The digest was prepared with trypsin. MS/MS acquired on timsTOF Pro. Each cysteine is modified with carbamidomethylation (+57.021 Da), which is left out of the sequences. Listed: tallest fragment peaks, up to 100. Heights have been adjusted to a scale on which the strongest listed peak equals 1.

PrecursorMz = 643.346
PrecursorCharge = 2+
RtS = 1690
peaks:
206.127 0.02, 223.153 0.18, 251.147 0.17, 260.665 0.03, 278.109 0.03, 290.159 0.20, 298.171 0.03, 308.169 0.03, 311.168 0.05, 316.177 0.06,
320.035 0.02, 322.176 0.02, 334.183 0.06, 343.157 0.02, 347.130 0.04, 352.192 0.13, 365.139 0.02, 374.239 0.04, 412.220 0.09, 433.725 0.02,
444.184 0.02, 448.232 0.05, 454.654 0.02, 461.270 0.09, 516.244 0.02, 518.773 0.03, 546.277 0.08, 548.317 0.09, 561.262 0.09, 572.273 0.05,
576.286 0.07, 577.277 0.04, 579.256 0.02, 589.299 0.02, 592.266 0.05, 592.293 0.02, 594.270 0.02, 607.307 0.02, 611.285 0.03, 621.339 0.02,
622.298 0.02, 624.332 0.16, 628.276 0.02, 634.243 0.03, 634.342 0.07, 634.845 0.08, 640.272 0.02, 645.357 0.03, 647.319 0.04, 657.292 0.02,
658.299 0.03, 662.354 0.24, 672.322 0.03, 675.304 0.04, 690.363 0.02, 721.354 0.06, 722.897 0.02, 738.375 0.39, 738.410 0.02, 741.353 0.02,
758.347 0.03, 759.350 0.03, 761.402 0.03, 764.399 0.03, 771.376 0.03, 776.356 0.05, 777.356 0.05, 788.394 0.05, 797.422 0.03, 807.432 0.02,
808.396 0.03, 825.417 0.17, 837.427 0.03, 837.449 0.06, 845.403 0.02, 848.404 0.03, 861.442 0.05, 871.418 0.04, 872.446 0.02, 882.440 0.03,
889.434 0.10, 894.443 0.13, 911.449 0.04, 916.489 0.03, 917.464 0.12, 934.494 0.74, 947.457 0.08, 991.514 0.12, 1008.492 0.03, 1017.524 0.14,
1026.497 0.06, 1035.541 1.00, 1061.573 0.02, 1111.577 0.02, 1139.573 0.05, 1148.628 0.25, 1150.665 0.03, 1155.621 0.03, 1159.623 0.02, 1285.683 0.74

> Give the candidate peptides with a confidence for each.
#1 HITPVNYSNLK: 99%

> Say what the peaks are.
374.239 = y3, 461.270 = y4, 624.332 = y5, 738.375 = y6, 837.449 = y7, 934.494 = y8, 1035.541 = y9, 1148.628 = y10, 251.147 = b2, 352.192 = b3, 548.317 = b5, 662.354 = b6, 825.417 = b7, 1026.497 = b9, 1139.573 = b10, 607.307 = y5-17, 721.354 = y6-17, 916.489 = y8-18, 917.464 = y8-17, 1017.524 = y9-18, 334.183 = b3-18, 808.396 = b7-17, 894.443 = b8-18, 1008.492 = b9-18, 223.153 = a2, 797.422 = a7, 1111.577 = a10, 634.342 = precursor-18^2, 1285.683 = precursor, 278.109 = int(NY), 311.168 = int(PVN), 412.220 = int(TPVN), 561.262 = int(PVNYS), 675.304 = int(PVNYSN), 634.845 = precursor-18^2 13C